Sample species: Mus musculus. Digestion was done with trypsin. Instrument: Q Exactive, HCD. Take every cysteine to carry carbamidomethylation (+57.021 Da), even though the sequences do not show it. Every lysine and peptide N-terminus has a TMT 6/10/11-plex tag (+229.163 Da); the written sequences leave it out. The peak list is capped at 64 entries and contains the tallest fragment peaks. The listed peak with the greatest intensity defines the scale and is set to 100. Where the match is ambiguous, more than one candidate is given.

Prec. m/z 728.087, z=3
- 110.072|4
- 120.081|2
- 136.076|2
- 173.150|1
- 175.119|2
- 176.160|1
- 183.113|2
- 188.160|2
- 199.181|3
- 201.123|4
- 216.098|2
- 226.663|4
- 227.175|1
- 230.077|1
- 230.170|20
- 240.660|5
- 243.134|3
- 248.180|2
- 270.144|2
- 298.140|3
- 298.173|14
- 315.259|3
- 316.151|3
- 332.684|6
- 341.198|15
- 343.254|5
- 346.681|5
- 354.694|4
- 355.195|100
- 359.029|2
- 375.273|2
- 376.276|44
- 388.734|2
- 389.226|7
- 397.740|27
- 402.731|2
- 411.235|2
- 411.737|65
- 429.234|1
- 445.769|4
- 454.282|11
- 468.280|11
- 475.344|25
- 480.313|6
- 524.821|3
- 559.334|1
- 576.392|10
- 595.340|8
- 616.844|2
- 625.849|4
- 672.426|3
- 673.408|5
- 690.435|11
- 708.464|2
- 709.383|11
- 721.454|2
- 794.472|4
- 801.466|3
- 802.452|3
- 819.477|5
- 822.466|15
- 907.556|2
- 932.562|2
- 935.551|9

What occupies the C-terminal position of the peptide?
K = lysine.

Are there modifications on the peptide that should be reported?
No, there is none to report.

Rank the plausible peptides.
LHDNLIISDLENTVK, 99%

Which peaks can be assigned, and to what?
immonium H = 110.072 | int(IS-H2O) = 183.113 | int(LI-CO) = 199.181 | int(IS) = 201.123 | int(NT) = 216.098 | int(LI) = 227.175 | int(DN) = 230.077 | whole tag = 230.170 | b2(2+) = 240.660 | int(LE) = 243.134 | int(ISD-H2O) = 298.140 | b3(2+) = 298.173 | a1 = 315.259 | int(ISD) = 316.151 | b1 = 343.254 | b4-NH3(2+) = 346.681 | b4(2+) = 355.195 | y1 = 376.276 | b5-H2O(2+) = 402.731 | b5(2+) = 411.737 | int(IISD) = 429.234 | b6(2+) = 468.280 | y2 = 475.344 | b2 = 480.313 | b7(2+) = 524.821 | b8-H2O(2+) = 559.334 | y3 = 576.392 | b3 = 595.340 | b9-H2O(2+) = 616.844 | b9(2+) = 625.849 | y4-H2O = 672.426 | y4-NH3 = 673.408 | y4 = 690.435 | b4 = 709.383 | a5 = 794.472 | y5-H2O = 801.466 | y5-NH3 = 802.452 | y5 = 819.477 | b5 = 822.466 | a6 = 907.556 | y6 = 932.562 | b6 = 935.551

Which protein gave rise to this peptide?
Cytospin-A (Specc1l, Q2KN98), residues 706 to 720.

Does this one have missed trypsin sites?
Zero missed sites.

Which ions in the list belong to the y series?
y1, y2, y3, y4, y5 and y6.